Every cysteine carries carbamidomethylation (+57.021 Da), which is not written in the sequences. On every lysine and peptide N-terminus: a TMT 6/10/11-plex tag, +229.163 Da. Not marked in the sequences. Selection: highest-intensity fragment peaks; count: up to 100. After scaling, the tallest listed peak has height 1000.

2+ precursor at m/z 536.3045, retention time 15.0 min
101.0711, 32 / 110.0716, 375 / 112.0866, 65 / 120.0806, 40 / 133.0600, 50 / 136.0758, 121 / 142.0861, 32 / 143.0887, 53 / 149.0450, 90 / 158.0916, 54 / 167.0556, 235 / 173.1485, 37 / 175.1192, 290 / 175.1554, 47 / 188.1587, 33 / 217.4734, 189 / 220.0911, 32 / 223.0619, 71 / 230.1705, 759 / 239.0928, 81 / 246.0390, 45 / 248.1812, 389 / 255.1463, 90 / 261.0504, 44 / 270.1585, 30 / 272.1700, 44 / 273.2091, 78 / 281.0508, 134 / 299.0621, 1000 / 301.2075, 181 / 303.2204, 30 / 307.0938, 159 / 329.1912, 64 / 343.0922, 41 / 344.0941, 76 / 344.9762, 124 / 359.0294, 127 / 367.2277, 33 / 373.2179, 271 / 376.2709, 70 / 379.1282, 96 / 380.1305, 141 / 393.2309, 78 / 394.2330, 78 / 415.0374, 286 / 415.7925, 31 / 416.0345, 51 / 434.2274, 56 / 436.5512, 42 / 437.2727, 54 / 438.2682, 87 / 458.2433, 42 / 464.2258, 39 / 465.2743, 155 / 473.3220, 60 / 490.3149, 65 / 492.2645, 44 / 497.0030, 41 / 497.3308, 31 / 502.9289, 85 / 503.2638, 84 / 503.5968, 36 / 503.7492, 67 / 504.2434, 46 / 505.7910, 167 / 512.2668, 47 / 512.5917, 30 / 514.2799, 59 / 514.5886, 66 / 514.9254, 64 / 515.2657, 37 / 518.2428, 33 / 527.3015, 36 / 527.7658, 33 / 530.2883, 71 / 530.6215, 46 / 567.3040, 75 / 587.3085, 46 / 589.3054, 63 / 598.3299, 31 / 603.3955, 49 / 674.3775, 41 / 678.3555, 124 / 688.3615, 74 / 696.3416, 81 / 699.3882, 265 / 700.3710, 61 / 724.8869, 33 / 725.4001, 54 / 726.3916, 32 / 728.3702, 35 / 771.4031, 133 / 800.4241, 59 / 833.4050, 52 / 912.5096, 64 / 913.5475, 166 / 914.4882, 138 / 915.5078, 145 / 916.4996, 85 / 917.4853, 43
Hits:
* APVSDTPR [fairly high, 95%]
Modified residues: only the fixed ones | Chemical formula: C43[13C]4H79N12[15N]O15 | Monoisotopic mass: 1070.5923 Da | Mass error: +2.0 ppm | Intensity explained: 23% | Precursor neutral mass: 1070.594 Da | Stretches of unproven order: P2-V3, S4-D5
Fragment matches: y1 175.1192 | y2 272.1700 | y3 373.2179 | y7 771.4031 | b1 301.2075 | b3 497.3308 | b5 699.3882 | b6 800.4241 | y1-NH3 158.0916 | y2-NH3 255.1463 | a1 273.2091 | precursor-H2O^2+ 527.3015 | R-NH3 immonium 112.0866 | whole tag 230.1705

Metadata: The biological material was derived from Rattus norvegicus. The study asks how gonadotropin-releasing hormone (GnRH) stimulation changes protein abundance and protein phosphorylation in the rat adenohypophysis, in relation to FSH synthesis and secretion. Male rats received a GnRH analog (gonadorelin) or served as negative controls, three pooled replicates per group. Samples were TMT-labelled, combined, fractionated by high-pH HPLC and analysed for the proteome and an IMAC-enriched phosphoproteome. Peptides were produced with trypsin as the protease. Run on Q Exactive HF, fragmented with HCD.